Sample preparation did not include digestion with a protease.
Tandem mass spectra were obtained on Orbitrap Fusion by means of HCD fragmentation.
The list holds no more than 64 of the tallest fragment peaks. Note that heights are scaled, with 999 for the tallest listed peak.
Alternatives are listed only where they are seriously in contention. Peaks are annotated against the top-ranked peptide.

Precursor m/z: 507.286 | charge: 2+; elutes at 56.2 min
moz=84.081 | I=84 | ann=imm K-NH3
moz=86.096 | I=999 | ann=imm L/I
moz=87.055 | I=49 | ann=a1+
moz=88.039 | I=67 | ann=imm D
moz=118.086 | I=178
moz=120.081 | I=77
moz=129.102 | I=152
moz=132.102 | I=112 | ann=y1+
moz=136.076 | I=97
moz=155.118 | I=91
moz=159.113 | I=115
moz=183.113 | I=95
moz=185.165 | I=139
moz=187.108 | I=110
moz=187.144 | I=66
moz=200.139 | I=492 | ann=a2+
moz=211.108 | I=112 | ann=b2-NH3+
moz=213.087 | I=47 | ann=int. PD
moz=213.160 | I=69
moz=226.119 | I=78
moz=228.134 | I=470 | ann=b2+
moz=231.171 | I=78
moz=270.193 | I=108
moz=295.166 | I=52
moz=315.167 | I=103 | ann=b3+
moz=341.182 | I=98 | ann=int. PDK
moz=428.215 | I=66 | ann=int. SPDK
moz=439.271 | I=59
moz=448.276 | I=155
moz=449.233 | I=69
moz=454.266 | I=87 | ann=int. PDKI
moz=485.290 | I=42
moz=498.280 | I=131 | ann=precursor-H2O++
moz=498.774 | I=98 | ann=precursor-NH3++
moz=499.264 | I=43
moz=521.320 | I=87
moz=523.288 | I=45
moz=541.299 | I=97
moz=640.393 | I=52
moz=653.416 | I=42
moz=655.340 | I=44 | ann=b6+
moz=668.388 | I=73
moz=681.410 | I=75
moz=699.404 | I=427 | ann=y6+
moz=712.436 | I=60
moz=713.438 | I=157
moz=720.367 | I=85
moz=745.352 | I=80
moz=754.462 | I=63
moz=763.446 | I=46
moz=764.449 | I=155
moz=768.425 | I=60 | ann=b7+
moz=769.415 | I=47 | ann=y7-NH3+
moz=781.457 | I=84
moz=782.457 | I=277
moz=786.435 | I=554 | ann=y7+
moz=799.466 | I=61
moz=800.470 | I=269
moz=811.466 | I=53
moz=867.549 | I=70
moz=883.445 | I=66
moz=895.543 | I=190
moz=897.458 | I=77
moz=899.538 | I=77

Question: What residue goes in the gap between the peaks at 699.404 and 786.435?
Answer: A gap of 87.031 fits serine (S), residue mass 87.032.

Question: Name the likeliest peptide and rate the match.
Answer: NLSPDKINL
How sure: 99%
Also possible: none found
Probably mixed in: RLPPGFNDV (2+), giving 118.086 -> y1+, 270.193 -> b2+, 521.320 -> b5+, 668.388 -> b6+, 745.352 -> y7+, 897.458 -> b8+